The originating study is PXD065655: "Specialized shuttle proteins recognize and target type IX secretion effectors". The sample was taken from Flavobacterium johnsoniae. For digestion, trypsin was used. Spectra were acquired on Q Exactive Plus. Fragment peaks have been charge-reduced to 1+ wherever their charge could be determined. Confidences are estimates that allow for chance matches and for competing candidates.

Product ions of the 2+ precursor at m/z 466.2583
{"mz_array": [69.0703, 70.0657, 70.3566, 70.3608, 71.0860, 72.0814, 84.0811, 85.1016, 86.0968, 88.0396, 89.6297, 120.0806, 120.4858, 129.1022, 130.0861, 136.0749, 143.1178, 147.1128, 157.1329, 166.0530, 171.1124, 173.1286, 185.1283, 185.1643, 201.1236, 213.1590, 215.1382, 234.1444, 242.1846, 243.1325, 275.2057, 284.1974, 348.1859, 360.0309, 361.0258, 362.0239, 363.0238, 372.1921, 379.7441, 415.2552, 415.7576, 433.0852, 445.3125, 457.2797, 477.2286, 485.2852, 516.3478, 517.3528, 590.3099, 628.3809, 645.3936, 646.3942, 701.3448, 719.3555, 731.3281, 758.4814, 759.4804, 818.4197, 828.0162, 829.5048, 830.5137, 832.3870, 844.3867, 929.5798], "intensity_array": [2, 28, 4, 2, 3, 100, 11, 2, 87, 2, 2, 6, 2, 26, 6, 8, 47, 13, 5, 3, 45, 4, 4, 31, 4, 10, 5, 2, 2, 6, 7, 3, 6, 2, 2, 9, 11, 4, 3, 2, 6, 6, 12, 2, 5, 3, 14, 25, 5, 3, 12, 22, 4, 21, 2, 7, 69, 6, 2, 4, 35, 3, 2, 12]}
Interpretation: IVEIENSK
Assignment confidence: firm, 99%
Chemical formula: C40H70N10O15; Bonds covered: 7 of 7; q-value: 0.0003; Neutral mass: 930.502 Da
Peaks accounted for: y1 (147.1128); y2 (234.1444); y3 (348.1859); y4 (477.2286); y5 (590.3099); y6 (719.3555); y7 (818.4197); b2 (213.1590); y1-18 (129.1022); y1-17 (130.0861); y6-18 (701.3448); a2 (185.1643); immonium V (72.0814); immonium K-17 (84.0811); immonium L/I (86.0968)